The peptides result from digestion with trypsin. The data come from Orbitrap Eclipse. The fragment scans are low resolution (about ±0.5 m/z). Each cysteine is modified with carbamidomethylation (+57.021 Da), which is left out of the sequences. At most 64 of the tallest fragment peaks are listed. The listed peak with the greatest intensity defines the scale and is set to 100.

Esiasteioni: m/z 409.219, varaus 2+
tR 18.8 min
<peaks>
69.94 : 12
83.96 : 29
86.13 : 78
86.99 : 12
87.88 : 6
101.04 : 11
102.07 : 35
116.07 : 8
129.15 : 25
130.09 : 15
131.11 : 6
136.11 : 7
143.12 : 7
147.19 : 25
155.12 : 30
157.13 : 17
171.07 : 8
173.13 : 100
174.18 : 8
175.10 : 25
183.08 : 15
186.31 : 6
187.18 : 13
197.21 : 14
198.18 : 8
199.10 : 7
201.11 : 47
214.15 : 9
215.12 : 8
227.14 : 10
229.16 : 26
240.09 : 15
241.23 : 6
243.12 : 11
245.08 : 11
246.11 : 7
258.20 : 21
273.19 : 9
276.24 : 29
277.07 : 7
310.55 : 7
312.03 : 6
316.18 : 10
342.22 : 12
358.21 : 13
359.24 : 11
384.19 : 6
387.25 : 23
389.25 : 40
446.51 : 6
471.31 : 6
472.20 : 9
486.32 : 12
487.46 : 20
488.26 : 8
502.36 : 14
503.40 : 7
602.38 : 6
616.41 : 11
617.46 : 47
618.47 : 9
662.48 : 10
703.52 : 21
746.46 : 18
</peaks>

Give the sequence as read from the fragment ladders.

Taking the precursor at m/z 409.219 with its charge of 2+, we get a neutral mass of 816.423 Da.

Start at 19.018 (water plus a proton) and follow the y series from the C-terminus:
y1 147.19: +128.17 = K/Q
y2 276.24: +129.05 = E
y3 389.25: +113.01 = L/I
y4 502.36: +113.11 = L/I
y5 617.46: +115.10 = D
y6 746.46: +129.00 = E
Remainder from the last y ion to MH+: 70.97 = A

In the b series, reading runs from the N-terminus and begins at a proton (1.007):
b2 201.11: +200.10 = a gap that fits A + E, or L/I + S, or T + V (order open)
b3 316.18: +115.07 = D

Record: peptide AEDILEK, matched; mass 816.423 Da, calculated. These steps cannot tell L from I or K from Q.

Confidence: 99%
Ions assigned: 86.13 imm(L/I), 129.15 y1-H2O+, 147.19 y1+, 173.13 a2+, 183.08 b2-H2O+, 201.11 b2+, 258.20 y2-H2O+, 276.24 y2+, 316.18 b3+, 389.25 y3+, 502.36 y4+, 617.46 y5+, 618.47 y5+ isotope, 746.46 y6+